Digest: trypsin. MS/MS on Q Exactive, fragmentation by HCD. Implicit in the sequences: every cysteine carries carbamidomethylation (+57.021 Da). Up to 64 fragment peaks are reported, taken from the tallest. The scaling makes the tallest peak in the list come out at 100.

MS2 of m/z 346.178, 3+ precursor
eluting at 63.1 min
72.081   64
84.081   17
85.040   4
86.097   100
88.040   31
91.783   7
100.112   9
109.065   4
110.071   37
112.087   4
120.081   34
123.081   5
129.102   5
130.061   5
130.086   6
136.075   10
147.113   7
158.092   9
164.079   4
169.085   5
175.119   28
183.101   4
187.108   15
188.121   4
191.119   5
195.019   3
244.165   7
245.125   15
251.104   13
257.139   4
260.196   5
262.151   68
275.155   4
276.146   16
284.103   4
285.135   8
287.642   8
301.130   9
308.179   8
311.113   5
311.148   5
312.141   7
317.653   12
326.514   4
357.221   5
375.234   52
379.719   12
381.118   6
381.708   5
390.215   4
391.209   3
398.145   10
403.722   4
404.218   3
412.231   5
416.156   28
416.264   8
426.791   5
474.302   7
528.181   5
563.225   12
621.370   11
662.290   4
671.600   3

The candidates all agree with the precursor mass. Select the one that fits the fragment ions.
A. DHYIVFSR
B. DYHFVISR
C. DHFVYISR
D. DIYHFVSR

Choice B (DYHFVISR). Tally of matched b and y ions: 4 for A, 10 for B, 5 for C and 2 for D.

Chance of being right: 99%
Annotation: 72.081 = immonium V, 86.097 = immonium L/I, 88.040 = a1, 110.071 = immonium H, 112.087 = immonium R-NH3, 120.081 = immonium F, 136.075 = immonium Y, 158.092 = y1-NH3, 175.119 = y1, 188.121 = y3^2, 245.125 = y2-NH3, 251.104 = a2, 257.139 = int. HF-CO, 262.151 = y2, 285.135 = int. HF, 301.130 = int. YH, 357.221 = y3-H2O, 375.234 = y3, 379.719 = y6^2, 398.145 = b3-H2O, 416.156 = b3, 474.302 = y4, 563.225 = b4, 621.370 = y5, 662.290 = b5